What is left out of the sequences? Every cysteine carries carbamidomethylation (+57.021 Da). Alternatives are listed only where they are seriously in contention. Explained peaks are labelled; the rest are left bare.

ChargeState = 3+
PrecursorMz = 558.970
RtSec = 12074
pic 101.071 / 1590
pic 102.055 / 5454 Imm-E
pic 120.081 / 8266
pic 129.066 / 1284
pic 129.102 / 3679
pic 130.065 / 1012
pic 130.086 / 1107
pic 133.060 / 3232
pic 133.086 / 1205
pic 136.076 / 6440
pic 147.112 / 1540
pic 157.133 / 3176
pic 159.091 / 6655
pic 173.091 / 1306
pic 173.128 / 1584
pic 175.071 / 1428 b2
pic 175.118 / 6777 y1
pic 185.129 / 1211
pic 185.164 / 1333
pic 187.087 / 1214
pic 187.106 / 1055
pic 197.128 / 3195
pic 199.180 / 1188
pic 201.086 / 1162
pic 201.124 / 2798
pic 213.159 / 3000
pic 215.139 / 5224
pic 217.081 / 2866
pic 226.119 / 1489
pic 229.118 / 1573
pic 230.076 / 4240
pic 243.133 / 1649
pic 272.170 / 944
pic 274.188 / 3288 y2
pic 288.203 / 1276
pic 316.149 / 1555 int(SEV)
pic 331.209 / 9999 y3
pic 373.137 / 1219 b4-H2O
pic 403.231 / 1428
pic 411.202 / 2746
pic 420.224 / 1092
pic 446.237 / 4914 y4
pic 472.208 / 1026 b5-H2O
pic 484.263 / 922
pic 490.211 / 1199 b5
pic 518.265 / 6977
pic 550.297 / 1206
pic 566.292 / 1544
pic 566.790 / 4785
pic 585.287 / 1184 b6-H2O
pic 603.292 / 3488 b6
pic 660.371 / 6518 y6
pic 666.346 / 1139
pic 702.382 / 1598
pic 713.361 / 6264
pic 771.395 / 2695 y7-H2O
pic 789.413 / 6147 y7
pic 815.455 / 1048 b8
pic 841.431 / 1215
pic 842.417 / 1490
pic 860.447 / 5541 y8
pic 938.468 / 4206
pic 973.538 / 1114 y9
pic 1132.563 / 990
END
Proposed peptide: SSSEVLVLAETLDGVR
Est. probability: 99%
PTMs: none; Molecular formula: C71H123N19O27; Monoisotopic mass: 1673.8836 Da; Species: Homo sapiens

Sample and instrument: Taxon: Homo sapiens. Experimental condition: material: colorectal tissue, microdissected cells (FFPE); clinical group: cancer. Peptides were produced with trypsin as the protease. The fragments were produced by HCD.